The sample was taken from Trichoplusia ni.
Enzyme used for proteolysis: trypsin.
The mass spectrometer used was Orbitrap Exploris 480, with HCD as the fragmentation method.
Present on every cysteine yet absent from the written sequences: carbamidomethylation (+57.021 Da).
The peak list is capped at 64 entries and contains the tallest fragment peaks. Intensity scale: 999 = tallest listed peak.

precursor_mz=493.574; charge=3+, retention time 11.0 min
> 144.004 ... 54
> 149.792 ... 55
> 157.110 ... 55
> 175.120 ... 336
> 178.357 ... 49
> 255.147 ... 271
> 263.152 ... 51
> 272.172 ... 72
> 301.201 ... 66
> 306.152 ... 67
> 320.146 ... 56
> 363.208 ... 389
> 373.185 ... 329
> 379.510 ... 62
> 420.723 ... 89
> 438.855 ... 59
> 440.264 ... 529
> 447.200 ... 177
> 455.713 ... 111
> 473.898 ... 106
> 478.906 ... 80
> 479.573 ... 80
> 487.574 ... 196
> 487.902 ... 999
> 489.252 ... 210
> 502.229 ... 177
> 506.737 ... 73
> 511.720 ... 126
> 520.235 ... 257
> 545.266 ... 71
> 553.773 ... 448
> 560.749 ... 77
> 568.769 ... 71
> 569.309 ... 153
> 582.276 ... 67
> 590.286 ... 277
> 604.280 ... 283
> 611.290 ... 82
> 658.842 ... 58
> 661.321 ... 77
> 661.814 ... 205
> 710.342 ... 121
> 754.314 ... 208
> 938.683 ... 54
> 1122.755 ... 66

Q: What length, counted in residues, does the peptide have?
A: A total of 12 residues.

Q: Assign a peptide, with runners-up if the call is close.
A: RTDEHDREPAPR
Certainty: very strong, 99%

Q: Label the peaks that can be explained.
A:
prec-NH3 3+ 487.902
y4 440.264
y9 2+ 553.773
y6 2+ 363.208
y1 175.120
b3 373.185
b10 2+ 604.280
y2-NH3 255.147
b8 2+ 520.235
y8 2+ 489.252
b6 754.314
y11 2+ 661.814
prec-H2O 3+ 487.574
b7-NH3 2+ 447.200
b4 502.229
y5 569.309
b8-NH3 2+ 511.720
b7 2+ 455.713
y7 2+ 420.723
y10 2+ 611.290
y2 272.172
y9-NH3 2+ 545.266
b5 2+ 320.146
y1-H2O 157.110